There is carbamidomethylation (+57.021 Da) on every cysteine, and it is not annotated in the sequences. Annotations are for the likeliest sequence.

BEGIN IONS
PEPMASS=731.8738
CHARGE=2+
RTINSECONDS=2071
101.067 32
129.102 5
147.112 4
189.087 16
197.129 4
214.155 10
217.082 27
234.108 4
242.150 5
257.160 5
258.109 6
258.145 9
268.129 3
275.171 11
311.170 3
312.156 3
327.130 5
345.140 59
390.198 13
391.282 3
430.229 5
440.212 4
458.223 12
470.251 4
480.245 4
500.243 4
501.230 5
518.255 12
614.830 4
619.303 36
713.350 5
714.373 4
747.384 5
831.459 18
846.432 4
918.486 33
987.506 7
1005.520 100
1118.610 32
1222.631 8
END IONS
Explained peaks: y1 147.112, y2 275.171, y3 390.198, y4 518.255, y5 619.303, y7 831.459, y8 918.486, y9 1005.520, y10 1118.610, b2 217.082, b3 345.140, b4 458.223, y1-H2O 129.102, y2-H2O 257.160, y2-NH3 258.145, y4-H2O 500.243, y4-NH3 501.230, y6-H2O 714.373, y9-H2O 987.506, y11-H2O^2 614.830, b3-H2O 327.130, b4-H2O 440.212, b7-H2O 713.350, a2 189.087, a4 430.229, QI-CO internal 214.155, QI internal 242.150, EQ internal 258.109
Best candidate: SEQISSVLTQDQK
Confidence in the match: very strong
Modifications: none
Molecular formula: C60H103N17O25
Monoisotopic mass: 1461.7311 Da
Explained intensity: 86%
Cleavages seen: 10 of 12
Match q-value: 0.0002
From protein: glutamine--fructose-6-phosphate transaminase (isomerizing) (SMACR_00314, A0A8S9A5X9)
Residues: 532-544
Protein's organism: Sordaria macrospora
Peptide ends: one end was not made by the enzyme

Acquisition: Species: Sordaria macrospora. Sample conditions: strain: R19027 (wild type); genotype: wild type; genome: PRJNA391581; material: mycelium; time: 7 days; medium: BMM liquid medium; method: trypsin digestion, pH 8. Protease for the digest: trypsin.